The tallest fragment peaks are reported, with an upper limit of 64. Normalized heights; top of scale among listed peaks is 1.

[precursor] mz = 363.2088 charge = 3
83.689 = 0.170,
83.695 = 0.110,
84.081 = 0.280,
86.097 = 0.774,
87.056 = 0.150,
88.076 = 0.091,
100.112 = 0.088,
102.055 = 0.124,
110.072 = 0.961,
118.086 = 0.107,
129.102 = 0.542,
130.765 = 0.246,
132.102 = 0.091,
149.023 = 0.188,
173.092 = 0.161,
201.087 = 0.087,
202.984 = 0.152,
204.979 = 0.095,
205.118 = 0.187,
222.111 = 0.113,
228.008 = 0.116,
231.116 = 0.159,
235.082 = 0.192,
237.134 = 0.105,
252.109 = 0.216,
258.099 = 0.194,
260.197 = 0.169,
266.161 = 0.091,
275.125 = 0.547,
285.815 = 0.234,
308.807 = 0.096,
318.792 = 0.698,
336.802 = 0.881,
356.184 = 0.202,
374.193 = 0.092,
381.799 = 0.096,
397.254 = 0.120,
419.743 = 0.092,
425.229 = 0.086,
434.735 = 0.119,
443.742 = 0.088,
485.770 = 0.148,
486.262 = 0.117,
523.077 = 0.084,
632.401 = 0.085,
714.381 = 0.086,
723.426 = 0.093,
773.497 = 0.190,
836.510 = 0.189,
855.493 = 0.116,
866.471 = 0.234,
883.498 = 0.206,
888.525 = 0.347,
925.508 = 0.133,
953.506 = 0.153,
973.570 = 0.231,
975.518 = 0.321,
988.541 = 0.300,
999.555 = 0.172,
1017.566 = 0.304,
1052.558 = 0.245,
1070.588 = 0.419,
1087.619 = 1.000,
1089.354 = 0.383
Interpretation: NHIKRPHSV, 99%
Mods: none
Molecular formula: C47H78N18O12
Precursor mass error: -0.1 ppm
Cleavages seen: 5 of 8
Fragment ions: Imm-K-NH3 84.081 | Imm-L/I 86.097 | a1+ 87.056 | Imm-H 110.072 | y1+ 118.086 | y2+ 205.118 | b2-NH3+ 235.082 | b2+ 252.109 | b8++ 485.770 | y6+ 723.426 | y7+ 836.510 | b7-NH3+ 866.471 | b7+ 883.498 | b8-NH3+ 953.506 | y8+ 973.570 | parent+ 1087.619

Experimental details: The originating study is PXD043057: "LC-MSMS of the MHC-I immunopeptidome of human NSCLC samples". The biological source of the sample is Homo sapiens. Recorded for this sample: material: lung tumor tissue; clinical group: non-small cell lung carcinoma; extract: MHC class I immunoprecipitation (W6/32), eluted peptides. Take into account that no protease digestion was applied to these peptides. The data come from orbitrap.